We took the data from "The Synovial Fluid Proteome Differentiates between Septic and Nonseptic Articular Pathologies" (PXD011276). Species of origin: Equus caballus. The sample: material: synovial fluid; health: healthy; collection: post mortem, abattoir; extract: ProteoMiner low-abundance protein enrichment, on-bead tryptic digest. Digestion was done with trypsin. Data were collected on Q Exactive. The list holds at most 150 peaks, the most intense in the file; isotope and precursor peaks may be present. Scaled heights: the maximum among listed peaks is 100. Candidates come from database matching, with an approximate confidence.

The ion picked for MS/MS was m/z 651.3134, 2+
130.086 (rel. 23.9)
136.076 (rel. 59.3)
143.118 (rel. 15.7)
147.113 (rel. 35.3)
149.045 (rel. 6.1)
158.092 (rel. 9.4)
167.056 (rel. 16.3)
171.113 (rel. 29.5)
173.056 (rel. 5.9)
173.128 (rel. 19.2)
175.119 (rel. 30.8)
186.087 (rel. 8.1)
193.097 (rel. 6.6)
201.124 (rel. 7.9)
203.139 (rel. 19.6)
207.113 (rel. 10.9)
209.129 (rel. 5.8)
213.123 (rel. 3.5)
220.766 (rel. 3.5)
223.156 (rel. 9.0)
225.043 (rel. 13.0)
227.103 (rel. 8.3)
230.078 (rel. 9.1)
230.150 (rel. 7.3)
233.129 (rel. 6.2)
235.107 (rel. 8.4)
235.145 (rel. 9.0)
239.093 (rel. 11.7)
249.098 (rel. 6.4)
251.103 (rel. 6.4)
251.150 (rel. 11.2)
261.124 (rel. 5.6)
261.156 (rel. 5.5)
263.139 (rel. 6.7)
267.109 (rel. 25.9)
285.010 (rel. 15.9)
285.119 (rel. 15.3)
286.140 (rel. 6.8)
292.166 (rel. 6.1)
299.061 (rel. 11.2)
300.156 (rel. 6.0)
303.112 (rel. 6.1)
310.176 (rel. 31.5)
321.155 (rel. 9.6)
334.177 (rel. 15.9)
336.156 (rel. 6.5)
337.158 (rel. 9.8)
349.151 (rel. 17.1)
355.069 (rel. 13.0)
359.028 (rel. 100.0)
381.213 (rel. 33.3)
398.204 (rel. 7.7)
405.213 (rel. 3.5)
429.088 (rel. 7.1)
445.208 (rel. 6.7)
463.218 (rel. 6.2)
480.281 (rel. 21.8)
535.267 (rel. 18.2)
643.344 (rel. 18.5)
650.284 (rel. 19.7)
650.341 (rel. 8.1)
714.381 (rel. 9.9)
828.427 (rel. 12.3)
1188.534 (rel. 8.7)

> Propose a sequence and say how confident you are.
IGDGMNAYVAYK
Reliability: secure

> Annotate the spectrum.
136.08 is immonium Y, 147.11 is y1, 381.21 is y3, 310.18 is y2, 171.11 is b2, 130.09 is y1-NH3, 480.28 is y4, 643.34 is y5, 349.15 is internal NAY, 334.18 is internal AYV, 143.12 is a2, 828.43 is y7, 714.38 is y6, 230.08 is internal GDG, 1188.53 is y11, 286.14 is b3, 303.11 is internal GMN, 292.17 is y2-H2O, 405.21 is internal AYVA